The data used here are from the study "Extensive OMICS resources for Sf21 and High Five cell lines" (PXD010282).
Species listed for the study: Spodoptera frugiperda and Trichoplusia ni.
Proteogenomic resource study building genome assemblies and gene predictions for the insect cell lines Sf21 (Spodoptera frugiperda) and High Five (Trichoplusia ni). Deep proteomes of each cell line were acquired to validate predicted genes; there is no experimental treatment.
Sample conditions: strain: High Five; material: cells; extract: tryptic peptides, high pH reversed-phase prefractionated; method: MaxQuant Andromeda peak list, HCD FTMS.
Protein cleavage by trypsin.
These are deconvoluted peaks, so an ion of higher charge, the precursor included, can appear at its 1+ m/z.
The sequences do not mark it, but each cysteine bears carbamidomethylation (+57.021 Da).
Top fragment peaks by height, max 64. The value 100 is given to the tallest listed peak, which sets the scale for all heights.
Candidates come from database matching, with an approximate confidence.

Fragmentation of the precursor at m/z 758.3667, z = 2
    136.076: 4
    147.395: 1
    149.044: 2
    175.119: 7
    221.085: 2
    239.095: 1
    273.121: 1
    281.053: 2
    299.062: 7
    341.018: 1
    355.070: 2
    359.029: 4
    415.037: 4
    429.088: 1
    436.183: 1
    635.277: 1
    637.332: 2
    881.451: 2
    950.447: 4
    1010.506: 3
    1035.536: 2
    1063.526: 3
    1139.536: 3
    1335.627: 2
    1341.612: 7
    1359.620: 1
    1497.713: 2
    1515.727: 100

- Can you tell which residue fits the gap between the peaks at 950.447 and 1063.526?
  Gap 113.079: leucine or isoleucine (L/I), residue mass 113.084.

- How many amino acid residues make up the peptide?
  Residue count: 12.

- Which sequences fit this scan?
  YGREEMLALYDR, 99%

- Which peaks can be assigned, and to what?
  y1 175.12
y5 637.33
y7 881.45
y8 1010.51
y9 1139.54
b5 635.28
b8 950.45
b9 1063.53
b11 1341.61
y2-NH3 273.12
y3-NH3 436.18
y11-NH3 1335.63
a9 1035.54
precursor 1515.73
Imm-Y 136.08

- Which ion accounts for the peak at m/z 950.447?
  The peak at m/z 950.447 comes from b8, that is, the first 8 residues (YGREEMLA), charge 1+.

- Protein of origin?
  GRB10-interacting GYF protein 2 isoform X1 (LOC118265250, A0A9R0E7U9, Spodoptera frugiperda), residues 80 to 91; it is shared, with other genes numbering 2.

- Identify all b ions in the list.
  b5, b8, b9 and b11.